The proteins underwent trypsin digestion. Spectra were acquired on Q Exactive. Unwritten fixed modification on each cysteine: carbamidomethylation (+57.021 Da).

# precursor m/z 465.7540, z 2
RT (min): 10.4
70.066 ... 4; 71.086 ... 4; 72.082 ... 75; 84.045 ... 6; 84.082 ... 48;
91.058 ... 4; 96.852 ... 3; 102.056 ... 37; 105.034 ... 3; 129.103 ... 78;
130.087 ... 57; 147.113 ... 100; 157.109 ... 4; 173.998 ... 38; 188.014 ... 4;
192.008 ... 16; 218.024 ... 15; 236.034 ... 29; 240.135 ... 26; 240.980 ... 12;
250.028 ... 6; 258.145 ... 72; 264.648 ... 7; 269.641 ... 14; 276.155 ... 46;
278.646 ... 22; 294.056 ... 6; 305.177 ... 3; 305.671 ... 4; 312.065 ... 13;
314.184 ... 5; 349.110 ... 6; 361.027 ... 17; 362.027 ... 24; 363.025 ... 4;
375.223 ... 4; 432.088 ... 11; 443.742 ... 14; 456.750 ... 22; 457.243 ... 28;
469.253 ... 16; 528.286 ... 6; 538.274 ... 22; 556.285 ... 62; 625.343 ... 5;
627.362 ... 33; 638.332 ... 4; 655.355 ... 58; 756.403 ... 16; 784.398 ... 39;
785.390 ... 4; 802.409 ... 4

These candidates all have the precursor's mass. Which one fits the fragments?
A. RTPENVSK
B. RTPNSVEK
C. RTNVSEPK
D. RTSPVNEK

Answer: B, RTPNSVEK.

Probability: 98%
Peak assignments: y_1 = 147.113, y_1-H2O = 129.103, immonium V = 72.082, y_2-H2O = 258.145, b_5 = 556.285, b_6 = 655.355, y_1-NH3 = 130.087, immonium K-NH3 = 84.082, y_2 = 276.155, b_7 = 784.398, immonium E = 102.056, a_6 = 627.362, p-NH3++ = 457.243, b_5-H2O = 538.274, p-H2O++ = 456.750, b_5++ = 278.646, b_4 = 469.253, a_7 = 756.403, b_5-H2O++ = 269.641, immonium E-H2O = 84.045, y_3 = 375.223, immonium P = 70.066, b_6-NH3 = 638.332